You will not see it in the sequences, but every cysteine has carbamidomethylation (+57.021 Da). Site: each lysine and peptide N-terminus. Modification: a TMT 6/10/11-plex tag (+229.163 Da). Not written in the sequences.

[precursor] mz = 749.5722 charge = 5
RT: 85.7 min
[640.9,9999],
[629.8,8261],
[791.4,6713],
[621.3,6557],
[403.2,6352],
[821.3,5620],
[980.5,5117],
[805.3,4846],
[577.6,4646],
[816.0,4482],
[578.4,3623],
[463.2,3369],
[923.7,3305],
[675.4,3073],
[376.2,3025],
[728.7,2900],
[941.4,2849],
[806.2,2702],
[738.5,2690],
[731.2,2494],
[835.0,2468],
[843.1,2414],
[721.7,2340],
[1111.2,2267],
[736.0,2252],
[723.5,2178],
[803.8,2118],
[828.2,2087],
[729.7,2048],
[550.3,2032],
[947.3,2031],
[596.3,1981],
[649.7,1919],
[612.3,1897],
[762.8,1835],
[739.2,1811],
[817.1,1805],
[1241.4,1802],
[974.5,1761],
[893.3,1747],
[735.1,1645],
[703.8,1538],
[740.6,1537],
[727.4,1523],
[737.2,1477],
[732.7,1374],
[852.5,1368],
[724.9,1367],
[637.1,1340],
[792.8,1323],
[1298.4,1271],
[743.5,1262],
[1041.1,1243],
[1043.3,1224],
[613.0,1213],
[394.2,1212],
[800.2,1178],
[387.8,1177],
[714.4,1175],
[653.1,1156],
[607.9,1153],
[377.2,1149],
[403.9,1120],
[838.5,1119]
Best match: FPTSTYDLSGPEGPGPFEASQSAESAVPASSSK
Conf.: high, 90%
Modifications: only the fixed ones | Molecular formula: C159[13C]8H253N37[15N]2O58 | Monoisotopic mass: 3742.8256 Da | Precursor mass error: -0.3 ppm | Share of listed intensity explained: 23% | Bonds covered: 9 of 32 | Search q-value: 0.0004 | Observed mass: 3742.825 Da | Order taken from the database: F1-G10, P11-G13, P14-Q21, S22-A23, E24-V27, P28-A29
Fragment ions: b13^2 791.4; y6^2 403.2; y6 805.3; y2 463.2; y12^2 675.4; y1 376.2; y6 iso1 806.2; y3 550.3; y10^2 596.3; b9 or b22^2 1241.4; y4 637.1; b10 1298.4

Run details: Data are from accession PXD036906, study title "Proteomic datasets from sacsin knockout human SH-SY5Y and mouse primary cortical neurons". The sample originates from Mus musculus. Enzymatic digestion was performed using trypsin. Fragmentation mode: CID. Fragments were measured at unit resolution, so match them within 0.5 m/z.